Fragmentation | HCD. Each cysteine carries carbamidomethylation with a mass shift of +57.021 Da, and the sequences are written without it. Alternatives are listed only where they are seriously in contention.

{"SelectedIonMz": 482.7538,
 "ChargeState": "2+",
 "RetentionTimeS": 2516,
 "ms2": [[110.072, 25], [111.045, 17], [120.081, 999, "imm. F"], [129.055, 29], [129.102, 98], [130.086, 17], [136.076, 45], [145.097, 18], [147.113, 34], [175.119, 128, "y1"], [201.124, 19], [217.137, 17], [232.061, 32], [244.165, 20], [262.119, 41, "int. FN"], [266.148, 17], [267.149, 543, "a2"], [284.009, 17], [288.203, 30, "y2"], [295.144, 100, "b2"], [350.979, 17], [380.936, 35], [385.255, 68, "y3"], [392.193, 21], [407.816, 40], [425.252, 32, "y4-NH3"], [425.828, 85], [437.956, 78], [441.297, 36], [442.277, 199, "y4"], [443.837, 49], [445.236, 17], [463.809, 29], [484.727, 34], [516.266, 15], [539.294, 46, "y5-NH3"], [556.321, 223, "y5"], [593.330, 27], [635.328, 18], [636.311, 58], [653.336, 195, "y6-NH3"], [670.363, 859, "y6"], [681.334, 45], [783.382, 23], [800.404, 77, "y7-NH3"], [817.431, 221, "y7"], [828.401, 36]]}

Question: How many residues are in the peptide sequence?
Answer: It has 8 residues.

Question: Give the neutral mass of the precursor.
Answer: That works out to 963.493 Da: (m/z − 1.00728) × 2.

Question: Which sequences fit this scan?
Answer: FFNNGPLR
Confidence: secure

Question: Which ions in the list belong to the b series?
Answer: b2.

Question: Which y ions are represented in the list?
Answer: y1, y2, y3, y4, y5, y6 and y7.

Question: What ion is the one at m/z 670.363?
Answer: Ion: y6. m/z: 670.363. Corresponds to the last 6 residues (NNGPLR), charge 1+.

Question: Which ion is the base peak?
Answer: You are looking at imm. F at m/z 120.081, which corresponds to the immonium ion of phenylalanine.